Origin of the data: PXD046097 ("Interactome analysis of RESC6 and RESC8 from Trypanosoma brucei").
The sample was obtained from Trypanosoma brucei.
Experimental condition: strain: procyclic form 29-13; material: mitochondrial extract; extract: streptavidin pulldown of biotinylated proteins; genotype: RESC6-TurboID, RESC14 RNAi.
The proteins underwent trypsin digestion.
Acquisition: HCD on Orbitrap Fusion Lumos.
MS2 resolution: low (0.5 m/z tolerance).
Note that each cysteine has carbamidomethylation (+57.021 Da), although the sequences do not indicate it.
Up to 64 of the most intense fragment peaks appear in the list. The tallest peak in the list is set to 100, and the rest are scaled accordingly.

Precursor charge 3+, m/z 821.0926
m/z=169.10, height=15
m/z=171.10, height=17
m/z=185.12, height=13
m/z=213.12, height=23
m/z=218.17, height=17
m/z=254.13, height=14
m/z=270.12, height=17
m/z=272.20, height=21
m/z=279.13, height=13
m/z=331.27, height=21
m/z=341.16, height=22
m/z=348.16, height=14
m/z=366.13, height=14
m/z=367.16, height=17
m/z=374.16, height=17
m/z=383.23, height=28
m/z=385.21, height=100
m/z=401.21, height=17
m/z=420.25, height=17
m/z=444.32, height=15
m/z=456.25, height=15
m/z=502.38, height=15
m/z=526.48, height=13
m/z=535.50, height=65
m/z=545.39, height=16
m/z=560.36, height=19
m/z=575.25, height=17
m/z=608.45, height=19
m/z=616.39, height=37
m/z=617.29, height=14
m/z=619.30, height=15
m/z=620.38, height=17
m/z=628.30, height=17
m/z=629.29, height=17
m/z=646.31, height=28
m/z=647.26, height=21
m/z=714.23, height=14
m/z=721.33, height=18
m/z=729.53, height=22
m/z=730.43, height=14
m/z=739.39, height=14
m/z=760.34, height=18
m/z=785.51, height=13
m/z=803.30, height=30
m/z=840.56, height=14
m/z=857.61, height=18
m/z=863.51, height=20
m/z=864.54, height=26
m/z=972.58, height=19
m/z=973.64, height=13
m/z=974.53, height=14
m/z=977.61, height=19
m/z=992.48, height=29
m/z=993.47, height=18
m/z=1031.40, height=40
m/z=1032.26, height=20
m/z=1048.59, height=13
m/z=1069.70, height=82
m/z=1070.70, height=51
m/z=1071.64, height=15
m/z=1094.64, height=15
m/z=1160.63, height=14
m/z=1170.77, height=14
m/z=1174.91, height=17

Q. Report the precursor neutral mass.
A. It is 2460.256 Da, since (m/z − 1.00728) × 3 gives that value.

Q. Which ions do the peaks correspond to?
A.
- 218.17: y2 +AK
- 331.27: y3 +L
- 444.32: y4 +L
- 545.39: y5 +T
- 616.39: y6 +A
- 729.53: y7 +L
- 857.61: y8 +Q
- 972.58: y9 +D
- 1069.70: y10 +P
- 535.50: y10++
- 1170.77: y11 +T
- 1174.91: y21++
- 171.10: b2 +IG
- 272.20: b3 +T
- 401.21: b4 +E
- 1160.63: b10
- 646.31: b11++ +M
- 840.56: y8-NH3
- 254.13: b3-H2O
- 383.23: b4-H2O
- 1031.40: y18++ or b9
- 617.29: y6 13C
- 973.64: y9 13C
- 1070.70: y10 13C

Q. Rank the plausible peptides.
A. IGTEPFEKEEMTPDQLATLLAK
Estimated probability: 99%
Competing matches: none

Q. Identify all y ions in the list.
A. y2, y3, y4, y5, y6, y7, y8, y9, y10, y11 and y21.

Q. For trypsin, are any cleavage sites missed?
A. 1, located after K8.

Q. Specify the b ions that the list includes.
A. b2, b3, b4, b10 and b11.

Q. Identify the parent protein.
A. RNA-editing ligase 2, mitochondrial (REL2, P86925), residues 341 to 362.